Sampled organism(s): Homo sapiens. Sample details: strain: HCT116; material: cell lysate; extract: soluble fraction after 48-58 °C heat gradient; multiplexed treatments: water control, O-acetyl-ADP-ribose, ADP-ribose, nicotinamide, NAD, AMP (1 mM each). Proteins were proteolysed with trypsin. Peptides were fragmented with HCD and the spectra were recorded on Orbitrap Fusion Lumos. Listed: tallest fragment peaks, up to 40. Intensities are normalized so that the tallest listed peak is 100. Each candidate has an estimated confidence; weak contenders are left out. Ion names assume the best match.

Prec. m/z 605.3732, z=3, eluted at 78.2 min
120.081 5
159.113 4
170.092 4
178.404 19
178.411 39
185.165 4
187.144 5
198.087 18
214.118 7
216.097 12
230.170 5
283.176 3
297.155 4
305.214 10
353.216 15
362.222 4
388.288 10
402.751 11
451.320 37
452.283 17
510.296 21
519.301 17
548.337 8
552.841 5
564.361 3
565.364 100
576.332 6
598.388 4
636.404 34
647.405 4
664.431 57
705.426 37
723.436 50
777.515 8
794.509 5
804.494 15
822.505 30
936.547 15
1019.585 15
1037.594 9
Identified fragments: 120.081 = imm(F); 198.087 = internal-NT-H2O; 214.118 = internal-VN; 216.097 = internal-NT; 305.214 = cleaved tag; 451.320 = y1; 452.283 = b1; 548.337 = y2-NH3; 565.364 = b2; 636.404 = b3; 647.405 = y3-NH3; 664.431 = y3; 705.426 = b4-H2O; 723.436 = b4; 777.515 = y4; 794.509 = a5; 804.494 = b5-H2O; 822.505 = b5; 936.547 = b6; 1019.585 = b7-H2O; 1037.594 = b7
Best match: (+304.21)-FIASVNTLVNK(+304.21), very high, 99%
Calculated monoisotopic mass: 1813.0959 Da
Mass error: +1.0 ppm
Share of listed intensity explained: 73%
Backbone bonds with an ion: 9 of 10
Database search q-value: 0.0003
Protein match: Arfaptin-1 (ARFIP1, P53367)
Protein's organism: Homo sapiens
Observed mass: 1813.098 Da
Residues the ladder does not order: V9-N10